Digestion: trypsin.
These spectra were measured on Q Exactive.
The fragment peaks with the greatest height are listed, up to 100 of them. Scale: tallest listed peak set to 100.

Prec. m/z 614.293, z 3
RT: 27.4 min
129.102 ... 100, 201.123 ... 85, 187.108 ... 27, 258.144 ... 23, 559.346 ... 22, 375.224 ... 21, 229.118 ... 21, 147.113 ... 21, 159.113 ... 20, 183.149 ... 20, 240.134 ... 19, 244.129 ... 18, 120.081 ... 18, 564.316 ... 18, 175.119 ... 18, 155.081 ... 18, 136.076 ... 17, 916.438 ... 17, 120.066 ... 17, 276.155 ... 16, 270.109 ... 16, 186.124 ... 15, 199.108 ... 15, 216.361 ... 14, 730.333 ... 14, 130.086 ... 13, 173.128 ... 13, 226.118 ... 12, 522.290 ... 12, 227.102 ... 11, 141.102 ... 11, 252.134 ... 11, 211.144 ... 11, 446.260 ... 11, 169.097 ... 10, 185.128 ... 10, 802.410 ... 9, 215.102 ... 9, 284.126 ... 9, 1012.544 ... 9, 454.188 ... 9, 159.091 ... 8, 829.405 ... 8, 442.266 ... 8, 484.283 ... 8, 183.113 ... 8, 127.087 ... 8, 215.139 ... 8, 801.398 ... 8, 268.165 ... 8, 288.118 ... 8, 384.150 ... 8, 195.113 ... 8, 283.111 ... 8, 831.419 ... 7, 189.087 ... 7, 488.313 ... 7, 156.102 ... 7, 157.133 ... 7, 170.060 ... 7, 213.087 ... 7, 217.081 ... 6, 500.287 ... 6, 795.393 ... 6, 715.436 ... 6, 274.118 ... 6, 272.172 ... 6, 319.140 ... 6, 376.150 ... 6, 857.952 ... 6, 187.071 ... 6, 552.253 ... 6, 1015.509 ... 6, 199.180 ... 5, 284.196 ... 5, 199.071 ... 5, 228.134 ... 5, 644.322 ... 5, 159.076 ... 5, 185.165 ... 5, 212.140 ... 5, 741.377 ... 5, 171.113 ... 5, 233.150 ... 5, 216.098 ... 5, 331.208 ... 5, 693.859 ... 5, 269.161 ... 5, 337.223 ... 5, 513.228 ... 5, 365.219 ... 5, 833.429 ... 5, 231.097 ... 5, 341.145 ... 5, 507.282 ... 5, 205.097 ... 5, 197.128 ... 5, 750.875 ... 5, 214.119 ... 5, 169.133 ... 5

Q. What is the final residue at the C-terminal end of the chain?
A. That is lysine (K).

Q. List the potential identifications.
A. DIM(ox)YKNDDDGVAIVEK (0.99)

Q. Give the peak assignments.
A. 129.102 is y1-18; 130.086 is y1-17; 136.076 is immonium Y; 147.113 is y1; 201.123 is a2; 228.134 is internal GVA; 229.118 is b2; 258.144 is y2-18; 276.155 is y2; 284.196 is internal VAI; 375.224 is y3; 376.150 is b3; 488.313 is y4; 559.346 is y5; 715.436 is y7

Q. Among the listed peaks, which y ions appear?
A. y1, y2, y3, y4, y5 and y7.

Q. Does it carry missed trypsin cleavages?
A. 1 found, after K5.